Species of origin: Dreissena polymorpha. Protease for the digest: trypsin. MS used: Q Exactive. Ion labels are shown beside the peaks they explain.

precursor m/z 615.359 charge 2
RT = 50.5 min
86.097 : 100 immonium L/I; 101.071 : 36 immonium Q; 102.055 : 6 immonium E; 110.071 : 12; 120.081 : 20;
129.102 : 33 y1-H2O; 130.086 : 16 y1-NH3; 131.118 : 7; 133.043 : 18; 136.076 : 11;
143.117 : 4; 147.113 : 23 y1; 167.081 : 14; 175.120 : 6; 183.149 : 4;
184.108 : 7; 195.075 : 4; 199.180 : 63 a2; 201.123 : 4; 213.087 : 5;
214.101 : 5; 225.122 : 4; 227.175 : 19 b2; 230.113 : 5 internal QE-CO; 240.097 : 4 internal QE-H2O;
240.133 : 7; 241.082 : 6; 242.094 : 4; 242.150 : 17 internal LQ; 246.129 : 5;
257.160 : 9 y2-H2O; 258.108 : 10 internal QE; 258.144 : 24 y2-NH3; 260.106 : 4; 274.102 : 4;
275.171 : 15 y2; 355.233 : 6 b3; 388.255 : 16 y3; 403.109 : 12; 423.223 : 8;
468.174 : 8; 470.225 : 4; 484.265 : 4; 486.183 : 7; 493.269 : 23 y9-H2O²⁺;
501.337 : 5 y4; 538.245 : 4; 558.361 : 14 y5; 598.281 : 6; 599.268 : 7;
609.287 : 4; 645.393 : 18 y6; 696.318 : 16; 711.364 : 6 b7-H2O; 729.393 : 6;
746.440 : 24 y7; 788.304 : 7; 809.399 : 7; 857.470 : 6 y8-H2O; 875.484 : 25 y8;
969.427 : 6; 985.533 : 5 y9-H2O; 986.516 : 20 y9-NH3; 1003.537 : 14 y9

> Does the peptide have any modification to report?
None to report.

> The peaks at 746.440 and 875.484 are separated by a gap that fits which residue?
Taking the difference yields 129.044, in agreement with glutamate (E), residue mass 129.043.

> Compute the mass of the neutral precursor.
Taking the proton mass 1.00728 off the m/z and then multiplying by 2 gives 1228.703 Da.

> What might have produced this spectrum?
LLQETSGLLQK [confident, 99%]
Probable second peptide in the scan: QMC(+57.02)ISADFEK/2 at m/z 614.77, with 260.106 (b2) | 423.223 (y3) | 609.287 (y5) | 696.318 (y6) | 809.399 (y7)